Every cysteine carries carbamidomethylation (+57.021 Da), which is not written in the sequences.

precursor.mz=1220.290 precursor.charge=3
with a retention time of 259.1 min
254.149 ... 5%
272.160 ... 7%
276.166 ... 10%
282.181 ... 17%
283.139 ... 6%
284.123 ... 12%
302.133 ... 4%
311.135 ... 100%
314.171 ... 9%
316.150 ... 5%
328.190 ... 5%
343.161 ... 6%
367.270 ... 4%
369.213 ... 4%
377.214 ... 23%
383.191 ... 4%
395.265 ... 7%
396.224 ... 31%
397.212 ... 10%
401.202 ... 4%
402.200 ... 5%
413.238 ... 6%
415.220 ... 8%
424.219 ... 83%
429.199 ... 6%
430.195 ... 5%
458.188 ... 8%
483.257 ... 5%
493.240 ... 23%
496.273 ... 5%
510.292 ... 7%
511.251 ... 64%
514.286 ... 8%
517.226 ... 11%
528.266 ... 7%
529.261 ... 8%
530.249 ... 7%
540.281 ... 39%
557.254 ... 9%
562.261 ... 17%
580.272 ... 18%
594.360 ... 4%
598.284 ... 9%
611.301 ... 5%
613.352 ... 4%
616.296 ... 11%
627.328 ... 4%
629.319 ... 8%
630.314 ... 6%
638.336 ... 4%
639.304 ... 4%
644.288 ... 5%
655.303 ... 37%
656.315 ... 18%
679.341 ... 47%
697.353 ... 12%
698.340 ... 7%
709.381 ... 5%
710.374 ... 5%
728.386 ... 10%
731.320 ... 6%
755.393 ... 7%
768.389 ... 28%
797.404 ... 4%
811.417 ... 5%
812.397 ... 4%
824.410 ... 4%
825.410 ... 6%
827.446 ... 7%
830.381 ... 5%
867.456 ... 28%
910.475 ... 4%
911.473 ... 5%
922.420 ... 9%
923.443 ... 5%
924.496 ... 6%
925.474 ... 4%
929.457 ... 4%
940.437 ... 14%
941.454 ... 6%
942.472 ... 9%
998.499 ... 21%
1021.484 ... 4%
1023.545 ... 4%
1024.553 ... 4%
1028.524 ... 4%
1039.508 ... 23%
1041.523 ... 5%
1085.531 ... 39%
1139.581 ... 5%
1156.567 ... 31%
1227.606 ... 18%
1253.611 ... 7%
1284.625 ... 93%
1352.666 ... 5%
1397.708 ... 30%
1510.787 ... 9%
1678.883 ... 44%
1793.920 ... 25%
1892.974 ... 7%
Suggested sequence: [Gln->pyro-Glu]-QQALSSVQDVDVVVSDLVDPALLGAASMVLDYTTR, probability 0.99
Monoisotopic mass: 3657.8448 Da | Intensity explained: 77% | Protein's organism: Homo sapiens | Neutral mass: 3657.848 Da | Stretches of unproven order: Q1-A3, D11-V12, V14-L17, P20-A21, T34-R35
Assignments:
254.15: int. ALS-H2O
272.16: int. ALS
276.17: y2
282.18: int. PAL
283.14: a3
284.12: int. DPA
302.13: int. VSD
311.14: b3
314.17: int. VDV
316.15: int. SDL
343.16: int. VQD
377.21: y3
383.19: int. VDPA
395.27: int. PALL
396.22: a4
401.20: int. VVSD
402.20: int. SSVQ
413.24: int. VDVV
415.22: int. VSDL
424.22: b4
429.20: int. DVDV
430.20: int. SVQD
458.19: int. QDVD
483.26: a5
493.24: b5-H2O
511.25: b5
540.28: y4
580.27: b6-H2O
598.28: b6
655.30: y5
679.34: b7-H2O
697.35: b7
768.39: y6
825.41: b8
867.46: y7
922.42: b9-H2O
940.44: b9
998.50: y8
1039.51: b10
1085.53: y9
1156.57: y10
1227.61: y11
1253.61: b12
1284.63: y12
1352.67: b13
1397.71: y13
1510.79: y14
1678.88: y16
1793.92: y17
1892.97: y18

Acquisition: Sample: Homo sapiens. The sample: material: cell line; strain: OVCAR5. Protease used: trypsin. Peptide fragmentation: HCD.